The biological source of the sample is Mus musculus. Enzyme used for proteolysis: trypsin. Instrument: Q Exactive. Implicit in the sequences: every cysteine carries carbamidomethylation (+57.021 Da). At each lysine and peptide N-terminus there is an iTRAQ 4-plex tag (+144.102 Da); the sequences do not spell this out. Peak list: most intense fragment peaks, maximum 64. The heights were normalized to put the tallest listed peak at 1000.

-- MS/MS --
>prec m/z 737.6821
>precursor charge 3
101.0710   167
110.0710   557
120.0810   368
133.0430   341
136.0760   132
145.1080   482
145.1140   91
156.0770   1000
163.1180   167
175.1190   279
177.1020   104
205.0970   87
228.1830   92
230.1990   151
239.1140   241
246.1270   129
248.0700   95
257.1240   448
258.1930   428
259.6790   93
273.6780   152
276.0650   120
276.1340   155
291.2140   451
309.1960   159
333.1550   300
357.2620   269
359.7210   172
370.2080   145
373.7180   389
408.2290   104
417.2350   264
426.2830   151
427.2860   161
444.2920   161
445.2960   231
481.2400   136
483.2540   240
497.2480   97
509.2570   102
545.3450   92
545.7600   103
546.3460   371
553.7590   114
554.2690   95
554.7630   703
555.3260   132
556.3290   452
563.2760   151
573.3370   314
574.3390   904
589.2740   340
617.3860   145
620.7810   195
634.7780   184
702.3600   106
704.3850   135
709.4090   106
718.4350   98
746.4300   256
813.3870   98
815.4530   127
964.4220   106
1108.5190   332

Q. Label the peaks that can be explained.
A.
ion	m/z
y1 +H	156.08
y2 +T	257.12
y3 +L	370.21
y6 +GFQ	702.36
b2 +KE	546.35
b2 2+	273.68
b3 +A	617.39
b3 2+	309.20
b4 +E	746.43
b4 2+	373.72
b5 2+ +S	417.24
b6 2+ +C	497.25
b7 +D	1108.52
b7 2+	554.76
b8 2+ +C	634.78
y2-H2O	239.11
y4-NH3	481.24
y7-NH3	813.39
b5-H2O	815.45
b5-H2O 2+	408.23
b7-H2O 2+	545.76
a4	718.44
internal GF-CO	177.10
internal GF	205.10
internal SC	248.07
internal CD	276.07
internal FQ	276.13
internal QGF	333.16
immonium Q	101.07
immonium H	110.07
immonium F	120.08
immonium C(cam)	133.04
whole tag	145.11

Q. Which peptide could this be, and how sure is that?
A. KEAESCDCLQGFQLTH (very high)

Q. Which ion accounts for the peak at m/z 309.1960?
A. m/z 309.1960 = b3 2+; the first 3 residues (KEA), charge 2+.